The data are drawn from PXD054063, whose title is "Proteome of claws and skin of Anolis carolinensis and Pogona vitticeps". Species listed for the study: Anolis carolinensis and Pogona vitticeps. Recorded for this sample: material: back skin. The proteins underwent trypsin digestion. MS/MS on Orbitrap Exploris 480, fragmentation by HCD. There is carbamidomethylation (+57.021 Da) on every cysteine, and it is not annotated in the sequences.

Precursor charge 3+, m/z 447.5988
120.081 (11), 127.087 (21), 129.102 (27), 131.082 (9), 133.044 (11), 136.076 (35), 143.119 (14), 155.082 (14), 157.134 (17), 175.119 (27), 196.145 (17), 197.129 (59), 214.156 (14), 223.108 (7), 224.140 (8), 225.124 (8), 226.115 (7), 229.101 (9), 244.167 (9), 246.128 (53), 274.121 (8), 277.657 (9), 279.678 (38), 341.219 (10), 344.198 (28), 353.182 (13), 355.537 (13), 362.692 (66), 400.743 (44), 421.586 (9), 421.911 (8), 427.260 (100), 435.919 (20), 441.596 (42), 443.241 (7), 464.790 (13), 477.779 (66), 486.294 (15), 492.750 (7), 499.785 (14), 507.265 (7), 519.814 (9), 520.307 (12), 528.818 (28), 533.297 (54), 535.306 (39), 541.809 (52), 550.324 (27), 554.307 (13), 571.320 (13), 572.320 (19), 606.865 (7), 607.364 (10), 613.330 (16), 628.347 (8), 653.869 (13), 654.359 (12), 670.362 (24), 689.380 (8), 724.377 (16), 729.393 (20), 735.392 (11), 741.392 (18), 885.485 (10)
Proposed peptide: QLQK(+43.01)LEQRVR 0.90
Theoretical neutral mass: 1339.7684 Da
Mass error: +4.6 ppm
Matched intensity: 31%
Bonds covered: 7 of 9
Residues whose order the peaks leave open: Q7-V9
Assigned peaks: y7-17^2+ at 477.779, y8-17^2+ at 541.809, y6^2+ at 400.743, precursor-18^3+ at 441.596, y4^2+ at 279.678, y5^2+ at 344.198, y8^2+ at 550.324, y1 at 175.119, y5-17 at 670.362, y7^2+ at 486.294, a2 at 214.156, b3-17 at 353.182, y9^2+ 13C at 607.364, b2-18 at 224.140, b2-17 at 225.124, y9^2+ at 606.865